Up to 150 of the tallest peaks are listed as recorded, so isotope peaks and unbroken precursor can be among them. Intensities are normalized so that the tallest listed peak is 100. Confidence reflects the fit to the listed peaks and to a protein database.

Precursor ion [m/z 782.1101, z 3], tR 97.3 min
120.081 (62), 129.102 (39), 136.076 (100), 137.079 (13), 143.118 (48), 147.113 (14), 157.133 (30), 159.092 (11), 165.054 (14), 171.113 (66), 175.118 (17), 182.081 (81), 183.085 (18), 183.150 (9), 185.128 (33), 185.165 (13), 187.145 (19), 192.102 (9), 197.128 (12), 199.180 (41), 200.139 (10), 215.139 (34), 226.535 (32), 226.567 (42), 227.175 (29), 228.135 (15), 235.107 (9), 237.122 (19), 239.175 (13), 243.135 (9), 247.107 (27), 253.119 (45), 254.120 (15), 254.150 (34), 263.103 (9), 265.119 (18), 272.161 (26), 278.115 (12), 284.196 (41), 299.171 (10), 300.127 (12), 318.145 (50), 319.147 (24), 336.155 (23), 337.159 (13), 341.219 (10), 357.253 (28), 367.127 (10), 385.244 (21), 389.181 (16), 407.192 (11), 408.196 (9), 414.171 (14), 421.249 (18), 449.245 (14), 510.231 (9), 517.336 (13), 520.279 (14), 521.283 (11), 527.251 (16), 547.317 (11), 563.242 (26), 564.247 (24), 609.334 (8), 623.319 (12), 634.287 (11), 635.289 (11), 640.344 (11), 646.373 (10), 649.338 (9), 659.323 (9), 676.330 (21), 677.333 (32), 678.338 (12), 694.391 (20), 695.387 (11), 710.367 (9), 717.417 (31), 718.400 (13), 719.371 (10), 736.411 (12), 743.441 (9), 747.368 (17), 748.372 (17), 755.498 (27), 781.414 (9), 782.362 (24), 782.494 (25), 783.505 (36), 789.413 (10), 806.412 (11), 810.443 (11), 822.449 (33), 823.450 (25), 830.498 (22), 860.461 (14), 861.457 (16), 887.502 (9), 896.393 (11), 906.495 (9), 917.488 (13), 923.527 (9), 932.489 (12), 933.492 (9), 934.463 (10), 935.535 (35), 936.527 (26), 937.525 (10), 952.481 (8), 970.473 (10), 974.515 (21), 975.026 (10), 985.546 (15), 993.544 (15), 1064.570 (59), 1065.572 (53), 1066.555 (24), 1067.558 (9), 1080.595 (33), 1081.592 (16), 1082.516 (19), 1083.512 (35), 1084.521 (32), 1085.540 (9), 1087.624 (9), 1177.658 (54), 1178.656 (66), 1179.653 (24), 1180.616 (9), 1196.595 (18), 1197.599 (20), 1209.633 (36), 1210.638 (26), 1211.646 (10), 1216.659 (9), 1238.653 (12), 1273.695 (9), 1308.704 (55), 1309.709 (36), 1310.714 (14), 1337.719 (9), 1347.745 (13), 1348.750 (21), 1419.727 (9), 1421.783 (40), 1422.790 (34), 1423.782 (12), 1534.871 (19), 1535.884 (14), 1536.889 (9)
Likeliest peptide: VAIINNGQIIVESYIAELKEK (prob. 99%)
Chemical formula: C106H178N26O33
Theoretical neutral mass: 2343.3050 Da
Share of listed intensity explained: 28%
Bond coverage: 15 of 20
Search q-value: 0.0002
From protein: ABC-type multidrug transport system, ATPase component (Ferpe_0801, H9UBM4)
Protein's organism: Fervidobacterium pennivorans
Precursor neutral mass: 2343.308 Da
Order not fixed by the main ion series: V1-A2, N6-Q8, L18-E20
Peaks accounted for:
ion	m/z
Imm-Y	136.08
b2	171.11
y11	1308.70
a2	143.12
b3	284.20
y12	1421.78
y1-H2O	129.10
y10	1209.63
y11 M+1	1309.71
y12 M+1	1422.79
y9	1080.60
y6	717.42
y10 M+1	1210.64
y7	830.50
y17(2+)	974.52
y13	1534.87
y9 M+1	1081.59
y8	993.54
y11 M+2	1310.71
int. NNGQ	414.17
y1	147.11
y13 M+1	1535.88
Imm-Y M+1	137.08
y16(2+)	917.49
y4	517.34
y12 M+2	1423.78
b8	810.44
y5	646.37
int. IIN	341.22
y10 M+2	1211.65
int. GQI	299.17
y19(2+)	1087.62
b9	923.53
y13 M+2	1536.89
b9-NH3	906.50
Likely co-fragmented peptide: LTGIIEIQFGTTIR (2+, m/z 781.45): y1 175.12, b2 215.14, b3 272.16, b4 385.24, y5 547.32, y6 694.39, y7 822.45, y8 935.54, y9 1064.57, y10 1177.66

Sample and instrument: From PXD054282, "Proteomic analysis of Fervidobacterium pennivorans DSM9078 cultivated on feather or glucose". Derived from Fervidobacterium pennivorans DSM 9078. Recorded for this sample: strain: DSM 9078; genome: CP003260. The digestion used trypsin. Mass spectrometer: Orbitrap Exploris 480.